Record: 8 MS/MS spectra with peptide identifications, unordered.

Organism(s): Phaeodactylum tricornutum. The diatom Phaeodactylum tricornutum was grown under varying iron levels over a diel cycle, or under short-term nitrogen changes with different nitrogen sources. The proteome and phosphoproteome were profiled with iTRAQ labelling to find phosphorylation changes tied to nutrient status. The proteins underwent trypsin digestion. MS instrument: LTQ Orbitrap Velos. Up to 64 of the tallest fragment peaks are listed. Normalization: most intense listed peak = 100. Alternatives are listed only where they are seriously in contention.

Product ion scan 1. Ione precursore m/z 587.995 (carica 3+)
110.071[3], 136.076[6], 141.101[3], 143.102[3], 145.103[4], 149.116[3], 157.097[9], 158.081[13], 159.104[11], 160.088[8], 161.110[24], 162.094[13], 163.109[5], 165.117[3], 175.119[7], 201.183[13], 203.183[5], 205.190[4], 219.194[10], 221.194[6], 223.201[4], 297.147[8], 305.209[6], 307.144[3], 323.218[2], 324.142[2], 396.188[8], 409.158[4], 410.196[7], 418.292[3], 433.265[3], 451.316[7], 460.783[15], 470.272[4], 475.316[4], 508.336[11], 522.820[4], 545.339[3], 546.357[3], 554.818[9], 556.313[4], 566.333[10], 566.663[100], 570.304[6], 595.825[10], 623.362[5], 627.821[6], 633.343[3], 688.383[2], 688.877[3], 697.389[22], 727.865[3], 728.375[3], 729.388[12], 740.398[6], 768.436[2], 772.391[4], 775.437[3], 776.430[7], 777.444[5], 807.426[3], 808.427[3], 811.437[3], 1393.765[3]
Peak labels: 451.316 is y(1) | 508.336 is y(2) | 623.362 is y(3) | 418.292 is b(1) | 570.304 is b(7)²⁺ | 627.821 is b(8)²⁺ | 566.663 is prec-CH4SO³⁺ | 136.076 is Imm-Y | 305.209 is cleaved tag
Putative peptide: [+304.2054]-LRPGM[+15.9949]YTDGK[+304.2054]
Confidence: good, 90%
Share of listed intensity explained: 31%
Order taken from the database: R2-T7

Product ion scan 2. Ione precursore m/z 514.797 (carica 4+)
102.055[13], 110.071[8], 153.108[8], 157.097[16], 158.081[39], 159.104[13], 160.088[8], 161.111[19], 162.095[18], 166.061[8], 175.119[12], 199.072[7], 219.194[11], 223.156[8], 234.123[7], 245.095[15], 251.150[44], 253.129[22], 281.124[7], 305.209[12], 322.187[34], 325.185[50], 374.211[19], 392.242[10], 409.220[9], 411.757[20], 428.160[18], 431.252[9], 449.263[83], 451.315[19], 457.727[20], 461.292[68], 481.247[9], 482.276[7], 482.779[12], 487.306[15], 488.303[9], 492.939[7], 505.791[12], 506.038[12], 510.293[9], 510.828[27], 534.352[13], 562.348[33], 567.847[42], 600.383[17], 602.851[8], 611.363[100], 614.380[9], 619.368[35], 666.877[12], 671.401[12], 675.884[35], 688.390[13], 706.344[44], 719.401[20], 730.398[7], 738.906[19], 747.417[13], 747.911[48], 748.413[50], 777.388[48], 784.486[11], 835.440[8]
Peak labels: 175.119 is y(1) | 411.757 is y(4)²⁺ | 461.292 is y(5)²⁺ | 510.828 is y(6)²⁺ | 567.847 is y(7)²⁺ | 611.363 is y(8)²⁺ | 675.884 is y(9)²⁺ | 719.401 is y(10)²⁺ | 747.911 is y(11)²⁺ | 392.242 is b(1) | 449.263 is b(2) | 562.348 is b(3) | 619.368 is b(4) | 835.440 is b(6) | 602.851 is y(8)-NH3²⁺ | 666.877 is y(9)-H2O²⁺ | 738.906 is y(11)-H2O²⁺ | 431.252 is b(2)-H2O | 688.390 is b(5)-H2O | 534.352 is a(3) | 510.293 is prec-H2O⁴⁺ | 102.055 is Imm-E | 305.209 is cleaved tag | 748.413 is y(11)²⁺ iso1
Putative peptide: [+304.2054]-SGLGSESNVVNTK[+304.2054]R
Confidence: firm, 99%
Share of listed intensity explained: 51%
Order taken from the database: N11-K13

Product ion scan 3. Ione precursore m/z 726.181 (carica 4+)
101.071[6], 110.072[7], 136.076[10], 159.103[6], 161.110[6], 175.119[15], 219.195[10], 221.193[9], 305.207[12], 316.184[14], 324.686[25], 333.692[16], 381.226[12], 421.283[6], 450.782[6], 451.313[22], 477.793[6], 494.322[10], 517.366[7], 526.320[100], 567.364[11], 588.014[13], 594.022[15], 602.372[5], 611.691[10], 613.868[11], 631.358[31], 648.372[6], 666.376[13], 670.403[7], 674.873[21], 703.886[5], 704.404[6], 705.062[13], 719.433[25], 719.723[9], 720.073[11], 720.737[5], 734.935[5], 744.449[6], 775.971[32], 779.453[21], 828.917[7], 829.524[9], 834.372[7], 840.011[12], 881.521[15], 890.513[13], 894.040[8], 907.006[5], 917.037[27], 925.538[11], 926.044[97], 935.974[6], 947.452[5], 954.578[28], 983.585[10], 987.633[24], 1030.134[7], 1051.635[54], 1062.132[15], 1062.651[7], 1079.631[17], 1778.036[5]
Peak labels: 175.119 is y(1) | 631.358 is y(5) | 316.184 is y(5)²⁺ | 744.449 is y(6) | 954.578 is y(8) | 477.793 is y(8)²⁺ | 1051.635 is y(9) | 526.320 is y(9)²⁺ | 1062.132 is y(16)²⁺ | 666.376 is b(3) | 779.453 is b(4) | 719.433 is b(7)²⁺ | 775.971 is b(8)²⁺ | 840.011 is b(9)²⁺ | 890.513 is b(10)²⁺ | 926.044 is b(11)²⁺ | 1079.631 is b(14)²⁺ | 567.364 is y(5)-CH4SO | 987.633 is y(9)-CH4SO | 494.322 is y(9)-CH4SO²⁺ | 1030.134 is y(16)-CH4SO²⁺ | 648.372 is b(3)-H2O | 881.521 is b(10)-H2O²⁺ | 917.037 is b(11)-H2O²⁺ | 421.283 is int PPLL | 101.071 is Imm-Q
Putative peptide: [+304.2054]-M[+15.9949]LTLPEK[+304.2054]IQTAPPLLPM[+15.9949]LVR
Confidence: firm, 99%
Share of listed intensity explained: 63%
Order taken from the database: M1-T3, P5-K7, P13-L14, P16-V19

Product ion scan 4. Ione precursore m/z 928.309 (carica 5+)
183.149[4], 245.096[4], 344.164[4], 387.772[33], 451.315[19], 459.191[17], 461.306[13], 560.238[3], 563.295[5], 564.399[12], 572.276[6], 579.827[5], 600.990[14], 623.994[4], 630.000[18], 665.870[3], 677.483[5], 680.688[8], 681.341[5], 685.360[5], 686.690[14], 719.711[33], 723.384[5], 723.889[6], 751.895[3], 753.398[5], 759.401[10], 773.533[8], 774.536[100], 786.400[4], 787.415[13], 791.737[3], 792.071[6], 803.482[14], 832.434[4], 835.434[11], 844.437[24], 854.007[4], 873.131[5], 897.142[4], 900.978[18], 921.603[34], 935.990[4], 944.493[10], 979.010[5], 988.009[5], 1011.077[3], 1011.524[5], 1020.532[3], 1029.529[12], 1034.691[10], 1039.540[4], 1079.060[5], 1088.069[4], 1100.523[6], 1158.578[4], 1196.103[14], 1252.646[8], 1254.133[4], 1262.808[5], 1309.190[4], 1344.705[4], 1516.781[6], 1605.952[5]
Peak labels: 451.315 is y(1) | 564.399 is y(2) | 677.483 is y(3) | 774.536 is y(4) | 387.772 is y(4)²⁺ | 921.603 is y(5) | 461.306 is y(5)²⁺ | 1034.691 is y(6) | 1262.808 is y(8) | 1605.952 is y(11) | 803.482 is y(11)²⁺ | 854.007 is y(12)²⁺ | 579.827 is b(9)²⁺ | 665.870 is b(11)²⁺ | 723.384 is b(12)²⁺ | 751.895 is b(13)²⁺ | 787.415 is b(14)²⁺ | 844.437 is b(15)²⁺ | 900.978 is b(16)²⁺ | 944.493 is b(17)²⁺ | 988.009 is b(18)²⁺ | 1088.069 is b(20)²⁺ | 1196.103 is b(22)²⁺ | 1252.646 is b(23)²⁺ | 1309.190 is b(24)²⁺ | 1344.705 is b(25)²⁺ | 1516.781 is b(28)²⁺ | 835.434 is b(15)-H2O²⁺ | 979.010 is b(18)-H2O²⁺ | 1029.529 is b(19)-H2O²⁺ | 1079.060 is b(20)-H2O²⁺ | 245.096 is int PM[+15.9949] | 344.164 is int PM[+15.9949]V | 459.191 is int PM[+15.9949]VD | 572.276 is int PM[+15.9949]VDL | 685.360 is int PM[+15.9949]VDLL | 723.889 is b(12)²⁺ iso1
Putative peptide: [+304.2054]-FVAAASHVATADGANLSSTVTDLLADQTPM[+15.9949]VDLLFPLLK[+304.2054]
Confidence: firm, 99%
Share of listed intensity explained: 71%
Order taken from the database: F1-A9, T10-A11, T19-V20, T21-D22, D26-Q27, P29-V31, D32-L33

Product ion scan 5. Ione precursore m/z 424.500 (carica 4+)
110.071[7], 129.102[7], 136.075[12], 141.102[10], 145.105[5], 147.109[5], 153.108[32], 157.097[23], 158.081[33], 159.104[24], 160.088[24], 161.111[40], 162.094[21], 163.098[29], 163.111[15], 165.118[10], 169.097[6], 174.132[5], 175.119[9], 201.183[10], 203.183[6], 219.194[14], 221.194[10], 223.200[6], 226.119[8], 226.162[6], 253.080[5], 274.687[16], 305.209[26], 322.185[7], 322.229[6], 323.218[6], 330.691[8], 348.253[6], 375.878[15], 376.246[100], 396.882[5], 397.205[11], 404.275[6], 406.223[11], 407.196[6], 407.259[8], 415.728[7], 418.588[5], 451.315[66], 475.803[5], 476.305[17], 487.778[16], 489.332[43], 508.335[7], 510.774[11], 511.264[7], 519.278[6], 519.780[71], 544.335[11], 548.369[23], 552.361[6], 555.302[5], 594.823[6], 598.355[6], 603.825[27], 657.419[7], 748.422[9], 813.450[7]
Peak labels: 451.315 is y(1) | 226.162 is y(1)²⁺ | 598.355 is y(2) | 813.450 is y(4) | 519.780 is y(6)²⁺ | 555.302 is y(7)²⁺ | 603.825 is y(8)²⁺ | 376.246 is b(1) | 489.332 is b(2) | 657.419 is b(4) | 487.778 is y(6)-CH4SO²⁺ | 510.774 is y(6)-H2O²⁺ | 511.264 is y(6)-NH3²⁺ | 594.823 is y(8)-H2O²⁺ | 348.253 is a(1) | 305.209 is cleaved tag
Putative peptide: [+304.2054]-AIPAPQTNM[+15.9949]K[+304.2054]
Confidence: firm, 99%
Share of listed intensity explained: 42%
Order taken from the database: P5-Q6, T7-N8

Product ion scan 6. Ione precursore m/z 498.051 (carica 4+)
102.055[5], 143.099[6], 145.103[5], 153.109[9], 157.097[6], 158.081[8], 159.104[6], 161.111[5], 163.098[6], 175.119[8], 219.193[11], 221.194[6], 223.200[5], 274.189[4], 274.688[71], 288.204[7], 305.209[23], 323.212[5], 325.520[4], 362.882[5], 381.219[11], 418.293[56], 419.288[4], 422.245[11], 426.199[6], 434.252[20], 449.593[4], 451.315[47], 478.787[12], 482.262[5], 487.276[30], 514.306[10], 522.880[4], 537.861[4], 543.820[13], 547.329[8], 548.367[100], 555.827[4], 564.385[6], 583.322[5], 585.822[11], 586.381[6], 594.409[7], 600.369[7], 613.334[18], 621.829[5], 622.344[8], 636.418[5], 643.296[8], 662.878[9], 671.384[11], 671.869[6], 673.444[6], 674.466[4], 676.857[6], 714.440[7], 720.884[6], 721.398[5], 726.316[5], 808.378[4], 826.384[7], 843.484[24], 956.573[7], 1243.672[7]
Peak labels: 451.315 is y(1) | 548.367 is y(2) | 274.688 is y(2)²⁺ | 418.293 is b(1) | 586.381 is b(3) | 714.440 is b(4) | 843.484 is b(5) | 956.573 is b(6) | 1243.672 is b(9) | 102.055 is Imm-E | 305.209 is cleaved tag
Putative peptide: [+304.2054]-LPAQELATDVVPK[+304.2054]
Confidence: firm, 99%
Share of listed intensity explained: 47%
Order taken from the database: P2-A3, A7-D9

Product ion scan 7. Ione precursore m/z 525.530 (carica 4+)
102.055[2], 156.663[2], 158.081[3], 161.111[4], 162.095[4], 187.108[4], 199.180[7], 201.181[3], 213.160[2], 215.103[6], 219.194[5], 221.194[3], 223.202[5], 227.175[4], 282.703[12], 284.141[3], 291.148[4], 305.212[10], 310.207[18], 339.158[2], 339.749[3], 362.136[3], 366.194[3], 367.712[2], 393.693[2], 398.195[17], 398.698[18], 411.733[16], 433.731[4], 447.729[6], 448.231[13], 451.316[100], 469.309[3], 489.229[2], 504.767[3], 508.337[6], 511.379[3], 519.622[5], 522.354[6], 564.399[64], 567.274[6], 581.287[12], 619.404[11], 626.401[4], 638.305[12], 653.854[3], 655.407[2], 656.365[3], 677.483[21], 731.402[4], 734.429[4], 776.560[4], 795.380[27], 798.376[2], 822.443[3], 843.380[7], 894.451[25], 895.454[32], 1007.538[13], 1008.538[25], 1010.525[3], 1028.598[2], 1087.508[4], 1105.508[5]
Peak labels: 451.316 is y(1) | 522.354 is y(2) | 619.404 is y(3) | 310.207 is y(3)²⁺ | 734.429 is y(4) | 731.402 is y(11)²⁺ | 567.274 is b(2) | 638.305 is b(3) | 1105.508 is b(8) | 1087.508 is b(8)-H2O | 581.287 is int PPEGSI | 102.055 is Imm-E | 305.212 is cleaved tag
Putative peptide: [+304.2054]-DM[+15.9949]APPEGSIFDPAK[+304.2054]
Confidence: firm, 99%
Share of listed intensity explained: 32%
Order taken from the database: D1-M2, P4-S8, I9-F10

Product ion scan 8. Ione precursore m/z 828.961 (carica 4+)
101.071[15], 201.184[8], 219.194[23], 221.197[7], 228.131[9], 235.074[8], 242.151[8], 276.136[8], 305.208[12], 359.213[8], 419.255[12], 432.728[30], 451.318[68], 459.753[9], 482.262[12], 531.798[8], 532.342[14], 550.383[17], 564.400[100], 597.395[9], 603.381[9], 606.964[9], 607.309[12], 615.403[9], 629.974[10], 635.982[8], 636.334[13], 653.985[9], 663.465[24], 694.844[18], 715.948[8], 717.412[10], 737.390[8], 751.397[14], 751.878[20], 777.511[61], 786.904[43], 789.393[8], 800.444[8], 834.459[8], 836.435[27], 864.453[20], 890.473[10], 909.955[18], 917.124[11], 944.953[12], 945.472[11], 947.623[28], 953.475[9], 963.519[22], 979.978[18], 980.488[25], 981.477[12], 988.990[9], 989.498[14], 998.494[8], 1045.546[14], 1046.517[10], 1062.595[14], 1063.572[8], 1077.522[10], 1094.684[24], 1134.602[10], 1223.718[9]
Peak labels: 451.318 is y(1) | 564.400 is y(2) | 663.465 is y(3) | 777.511 is y(4) | 947.623 is y(6) | 1094.684 is y(7) | 419.255 is b(1) | 532.342 is b(2) | 603.381 is b(3) | 717.412 is b(4) | 864.453 is b(5) | 963.519 is b(6) | 1062.595 is b(7) | 242.151 is int IQ | 276.136 is int QF | 101.071 is Imm-Q
Putative peptide: [+304.2054]-NIANM[+15.9949]VVNNDLAVMSAIQFGINVLK[+304.2054]
Confidence: firm, 99%
Share of listed intensity explained: 42%
Order taken from the database: N8-Q18, G20-I21